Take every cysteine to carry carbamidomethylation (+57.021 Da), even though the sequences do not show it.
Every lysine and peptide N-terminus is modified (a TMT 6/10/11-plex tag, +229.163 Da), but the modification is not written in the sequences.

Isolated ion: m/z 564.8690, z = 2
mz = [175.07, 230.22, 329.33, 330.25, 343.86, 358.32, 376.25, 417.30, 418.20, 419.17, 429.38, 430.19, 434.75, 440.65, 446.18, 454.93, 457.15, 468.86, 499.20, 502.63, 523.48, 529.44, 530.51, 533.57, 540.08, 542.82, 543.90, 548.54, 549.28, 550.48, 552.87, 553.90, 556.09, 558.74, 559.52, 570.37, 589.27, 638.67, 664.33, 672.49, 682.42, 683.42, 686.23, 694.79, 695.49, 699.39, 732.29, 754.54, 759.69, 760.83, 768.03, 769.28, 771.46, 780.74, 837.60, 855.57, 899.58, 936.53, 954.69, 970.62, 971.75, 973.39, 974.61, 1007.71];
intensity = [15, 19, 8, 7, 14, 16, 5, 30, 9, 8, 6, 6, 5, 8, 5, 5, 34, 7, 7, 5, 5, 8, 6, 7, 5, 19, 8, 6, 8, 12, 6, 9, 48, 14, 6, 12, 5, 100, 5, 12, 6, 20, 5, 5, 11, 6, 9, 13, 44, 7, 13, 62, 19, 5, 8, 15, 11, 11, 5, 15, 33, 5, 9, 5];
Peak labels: 175.07 is y1 +R, 446.18 is y4 +ATV, 672.49 is y6 +LL, 771.46 is y7 +V, 358.32 is b1 +Q, 457.15 is b2 +V, 570.37 is b3 +L, 683.42 is b4 +L, 754.54 is b5 +A, 855.57 is b6 +T, 954.69 is b7 +V, 837.60 is b6-H2O, 936.53 is b7-H2O, 556.09 is precursor-H2O^2
Candidate peptides:
1. QVLLATVR: very strong, 99%
Molecular formula: C48[13C]4H94N13[15N]O13 | Share of listed intensity explained: 27% | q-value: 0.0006 | Protein match: Uncharacterized protein (PAPYR_613, A0ABQ8UYH1) | Residues: 300-307 | Taxon: Paratrimastix pyriformis | Measured neutral mass: 1127.723 Da

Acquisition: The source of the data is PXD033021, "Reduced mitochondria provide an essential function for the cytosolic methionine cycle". Organism of origin: Paratrimastix pyriformis. Recorded for this sample: material: cells; tmt channels: differential centrifugation subcellular fractions (LOPIT). The digesting enzyme was trypsin. Instrument = Orbitrap Fusion; fragmentation = CID. Expect fragment mass errors of up to 0.5 m/z.